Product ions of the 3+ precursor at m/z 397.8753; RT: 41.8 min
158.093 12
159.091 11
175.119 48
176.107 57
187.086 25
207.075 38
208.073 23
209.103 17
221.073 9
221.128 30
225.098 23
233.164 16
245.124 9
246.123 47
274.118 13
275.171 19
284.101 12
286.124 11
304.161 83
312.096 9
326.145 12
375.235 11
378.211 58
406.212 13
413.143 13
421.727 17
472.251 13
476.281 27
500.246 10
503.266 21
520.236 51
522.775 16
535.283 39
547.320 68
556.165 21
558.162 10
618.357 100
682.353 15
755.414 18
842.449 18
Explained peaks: 158.09 is y1-NH3; 175.12 is y1; 209.10 is HA internal; 221.13 is a2; 225.10 is SH internal; 245.12 is y2-NH3; 326.15 is TSH internal; 375.24 is y3; 378.21 is y7²⁺; 421.73 is y8²⁺; 472.25 is y9²⁺; 476.28 is y4; 500.25 is b10-H2O²⁺; 522.78 is y10²⁺; 547.32 is y5; 618.36 is y6; 755.41 is y7; 842.45 is y8
Ranked matches:
- FTTSHAATLSR 99%
Modifications: none | Theoretical neutral mass: 1190.6044 Da | Error: -0.3 ppm | Cleavages seen: 9 of 10 | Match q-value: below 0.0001 | Protein match: Sarcosine oxidase, alpha subunit family (SPO1746, Q5LSM1) | Protein positions: 590-600 | Species: Ruegeria pomeroyi | Neutral mass: 1190.604 Da

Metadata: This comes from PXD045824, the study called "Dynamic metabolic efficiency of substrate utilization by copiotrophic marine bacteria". The study's record names Alteromonas macleodii and Ruegeria pomeroyi DSS-3. Digestion: trypsin. For these measurements the instrument was Orbitrap Fusion.